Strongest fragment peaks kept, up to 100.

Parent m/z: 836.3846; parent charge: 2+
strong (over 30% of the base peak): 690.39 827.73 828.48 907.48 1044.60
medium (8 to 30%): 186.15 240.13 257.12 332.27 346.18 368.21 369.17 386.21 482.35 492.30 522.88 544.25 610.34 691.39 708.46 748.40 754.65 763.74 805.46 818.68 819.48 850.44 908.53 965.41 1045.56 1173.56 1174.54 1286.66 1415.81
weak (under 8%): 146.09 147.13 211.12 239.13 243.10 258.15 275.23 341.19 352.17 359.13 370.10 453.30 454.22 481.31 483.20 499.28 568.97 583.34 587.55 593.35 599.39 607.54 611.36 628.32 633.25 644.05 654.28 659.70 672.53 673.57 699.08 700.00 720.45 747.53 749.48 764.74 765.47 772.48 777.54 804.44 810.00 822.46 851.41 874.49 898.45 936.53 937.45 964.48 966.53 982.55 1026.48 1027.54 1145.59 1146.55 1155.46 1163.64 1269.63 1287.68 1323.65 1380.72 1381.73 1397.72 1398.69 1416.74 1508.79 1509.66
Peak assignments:
147.13 → y1
275.23 → y2
332.27 → y3
492.30 → y4
593.35 → y5
690.39 → y6
850.44 → y7
907.48 → y8
454.22 → y8²⁺
1044.60 → y9
522.88 → y9²⁺
1173.56 → y10
1286.66 → y11
1415.81 → y12
708.46 → y12²⁺
772.48 → y13²⁺
257.12 → b2
386.21 → b3
499.28 → b4
628.32 → b5
765.47 → b6
822.46 → b7
982.55 → b8
1026.48 → y9-H2O
1155.46 → y10-H2O
1269.63 → y11-NH3
239.13 → b2-H2O
240.13 → b2-NH3
368.21 → b3-H2O
369.17 → b3-NH3
481.31 → b4-H2O
482.35 → b4-NH3
610.34 → b5-H2O
747.53 → b6-H2O
748.40 → b6-NH3
804.44 → b7-H2O
805.46 → b7-NH3
964.48 → b8-H2O
965.41 → b8-NH3
1323.65 → b11-NH3
827.73 → p-H2O²⁺
370.10 → b3-NH3 13C
483.20 → b4-NH3 13C
691.39 → y6 13C
749.48 → b6-NH3 13C
851.41 → y7 13C
908.53 → y8 13C
966.53 → b8-NH3 13C
1045.56 → y9 13C
1174.54 → y10 13C
1287.68 → y11 13C
1416.74 → y12 13C
Call: QQELEHGC(cam)PTC(cam)GKK
Chance of being right: 99%
Mods: carbamidomethylation on C8 and carbamidomethylation on C11 | Molecular formula: C67H110N22O24S2 | Calculated monoisotopic mass: 1670.7505 Da | Precursor error: +2.5 ppm | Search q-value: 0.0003 | Protein match: RNA editing complex protein MP63 (Tb10.6k15.2310, Q38AE3) | Protein's organism: Trypanosoma brucei | Order taken from the database: none

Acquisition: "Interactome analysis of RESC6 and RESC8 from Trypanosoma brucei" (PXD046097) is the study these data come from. organism=Trypanosoma brucei. The study asks how the organizer protein RESC14 shapes protein interactions within the RNA editing substrate binding complex in Trypanosoma brucei mitochondria. RESC6 and RESC8 were TurboID-tagged in a RESC14 RNAi background, biotinylated mitochondrial proteins were pulled down with streptavidin, and the parental 29-13 cells served as the negative control. Experimental condition: strain: procyclic form 29-13; material: mitochondrial extract; extract: streptavidin pulldown of biotinylated proteins; genotype: RESC6-TurboID, RESC14 RNAi. The enzyme used for digestion was trypsin. For these measurements the instrument was Orbitrap Fusion Lumos and fragmentation was done by HCD. Fragment tolerance: 0.5 m/z.